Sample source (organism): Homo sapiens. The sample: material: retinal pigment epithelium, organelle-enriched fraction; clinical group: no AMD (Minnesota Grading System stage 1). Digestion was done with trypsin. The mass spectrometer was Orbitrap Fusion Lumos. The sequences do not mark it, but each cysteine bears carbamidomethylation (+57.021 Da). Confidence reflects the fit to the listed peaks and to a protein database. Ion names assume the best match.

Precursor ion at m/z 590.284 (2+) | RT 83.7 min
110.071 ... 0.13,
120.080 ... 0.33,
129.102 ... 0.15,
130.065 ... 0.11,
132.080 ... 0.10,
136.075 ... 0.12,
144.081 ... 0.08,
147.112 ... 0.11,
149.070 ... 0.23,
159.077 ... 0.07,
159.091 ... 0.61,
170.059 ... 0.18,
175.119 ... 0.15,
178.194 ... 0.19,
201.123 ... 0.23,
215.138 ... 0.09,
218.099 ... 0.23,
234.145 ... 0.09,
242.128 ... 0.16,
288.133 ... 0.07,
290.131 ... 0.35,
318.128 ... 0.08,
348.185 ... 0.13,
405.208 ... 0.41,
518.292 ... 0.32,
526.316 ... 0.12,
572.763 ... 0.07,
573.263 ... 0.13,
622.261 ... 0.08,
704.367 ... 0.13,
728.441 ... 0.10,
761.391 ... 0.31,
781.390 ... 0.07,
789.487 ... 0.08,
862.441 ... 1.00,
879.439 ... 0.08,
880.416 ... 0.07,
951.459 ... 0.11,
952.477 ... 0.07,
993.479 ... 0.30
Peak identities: 147.112 y1, 234.145 y2, 348.185 y4, 405.208 y5, 518.292 y6, 704.367 y7, 761.391 y8, 862.441 y9, 993.479 y10, 318.128 b2, 129.102 y1-H2O, 290.131 a2, 159.077 int. TG, 159.091 W immonium
Top hit: WMTGWLGGGSK
Match probability: 99%
PTMs: none; Calculated monoisotopic mass: 1178.5543 Da; Intensity explained: 55%; Bond coverage: 9 of 10; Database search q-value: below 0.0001; Organism: Homo sapiens; Precursor neutral mass: 1178.553 Da; Order not fixed by the main ion series: none